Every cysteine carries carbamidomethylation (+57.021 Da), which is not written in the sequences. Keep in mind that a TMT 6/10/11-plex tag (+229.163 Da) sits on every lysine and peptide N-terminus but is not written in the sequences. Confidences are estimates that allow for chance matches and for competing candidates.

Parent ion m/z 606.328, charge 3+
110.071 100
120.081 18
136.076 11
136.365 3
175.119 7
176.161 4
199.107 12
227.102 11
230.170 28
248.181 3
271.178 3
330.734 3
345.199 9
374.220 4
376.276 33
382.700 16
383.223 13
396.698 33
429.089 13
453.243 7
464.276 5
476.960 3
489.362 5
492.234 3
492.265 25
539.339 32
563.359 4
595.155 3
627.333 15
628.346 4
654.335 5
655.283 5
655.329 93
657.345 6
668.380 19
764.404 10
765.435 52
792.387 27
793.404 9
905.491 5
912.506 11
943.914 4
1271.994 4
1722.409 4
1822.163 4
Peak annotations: H immonium at 110.071 | F immonium at 120.081 | Y immonium at 136.076 | PE-CO internal at 199.107 | PE internal at 227.102 | tag ion at 230.170 | b1 at 345.199 | y4-H2O++ at 374.220 | y1 at 376.276 | y4++ at 383.223 | b4++ at 396.698 | b5++ at 453.243 | a2 at 464.276 | b2 at 492.265 | y2 at 539.339 | a3 at 627.333 | b3 at 655.329 | y3 at 668.380 | y4 at 765.435 | b4 at 792.387 | y5 at 912.506
Best candidate: DFYHLFPEYK
Probability: 0.99
Modified residues: only the fixed ones | Calculated monoisotopic mass: 1815.9602 Da | Bond coverage: 9 of 9 | Measured neutral mass: 1815.962 Da | Residues whose order the peaks leave open: none

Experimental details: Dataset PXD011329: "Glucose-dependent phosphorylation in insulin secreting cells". Organism of origin: Rattus norvegicus. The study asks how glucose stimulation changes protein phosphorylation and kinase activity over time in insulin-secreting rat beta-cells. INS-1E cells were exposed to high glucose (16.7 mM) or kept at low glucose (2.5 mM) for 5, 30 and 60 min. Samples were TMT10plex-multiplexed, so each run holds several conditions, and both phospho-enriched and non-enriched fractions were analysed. Experimental condition: strain: INS-1E; material: cell lysate; medium: Krebs-Ringer bicarbonate HEPES buffer; multiplexed conditions: high glucose 16.7 mM and low glucose 2.5 mM at 5, 30 and 60 min. The protease here was trypsin. Note that the instrument was LTQ Orbitrap Elite.